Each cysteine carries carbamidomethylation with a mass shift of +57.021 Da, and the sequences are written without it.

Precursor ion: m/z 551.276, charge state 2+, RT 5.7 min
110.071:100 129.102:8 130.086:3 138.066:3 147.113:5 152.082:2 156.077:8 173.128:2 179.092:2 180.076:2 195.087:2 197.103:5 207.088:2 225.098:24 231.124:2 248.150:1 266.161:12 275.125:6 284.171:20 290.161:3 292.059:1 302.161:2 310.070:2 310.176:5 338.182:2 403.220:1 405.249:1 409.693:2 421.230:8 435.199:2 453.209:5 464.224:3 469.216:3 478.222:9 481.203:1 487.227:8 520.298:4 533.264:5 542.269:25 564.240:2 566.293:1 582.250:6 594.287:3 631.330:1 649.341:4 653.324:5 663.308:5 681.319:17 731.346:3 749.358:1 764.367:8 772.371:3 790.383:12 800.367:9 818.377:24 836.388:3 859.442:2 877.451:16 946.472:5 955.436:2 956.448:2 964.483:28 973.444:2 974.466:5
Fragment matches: 147.113 = y1, 284.171 = y2, 421.230 = y3, 520.298 = y4, 649.341 = y5, 764.367 = y6, 877.451 = y7, 964.483 = y8, 225.098 = b2, 338.182 = b3, 453.209 = b4, 582.250 = b5, 681.319 = b6, 818.377 = b7, 409.693 = b7(2+), 955.436 = b8, 478.222 = b8(2+), 129.102 = y1-H2O, 130.086 = y1-NH3, 266.161 = y2-H2O, 403.220 = y3-H2O, 631.330 = y5-H2O, 859.442 = y7-H2O, 946.472 = y8-H2O, 207.088 = b2-H2O, 435.199 = b4-H2O, 564.240 = b5-H2O, 663.308 = b6-H2O, 800.367 = b7-H2O, 469.216 = b8-H2O(2+), 197.103 = a2, 653.324 = a6, 790.383 = a7, 542.269 = prec-H2O(2+), 275.125 = HH internal, 481.203 = DEVH internal, 110.071 = imm(H)
Match: HSIDEVHHK (99%)
Modifications: none; Formula: C47H72N16O15; Monoisotopic mass: 1100.5363 Da; Intensity explained: 84%; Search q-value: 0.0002; From protein: A-kinase anchor protein SPHKAP (SPHKAP, Q2M3C7); Residues: 678-686; Taxon: Homo sapiens; Order not fixed by the main ion series: none

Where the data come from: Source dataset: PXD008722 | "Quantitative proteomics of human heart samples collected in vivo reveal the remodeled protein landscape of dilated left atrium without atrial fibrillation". Sample from Homo sapiens. enzyme=trypsin. Acquired on Q Exactive with HCD.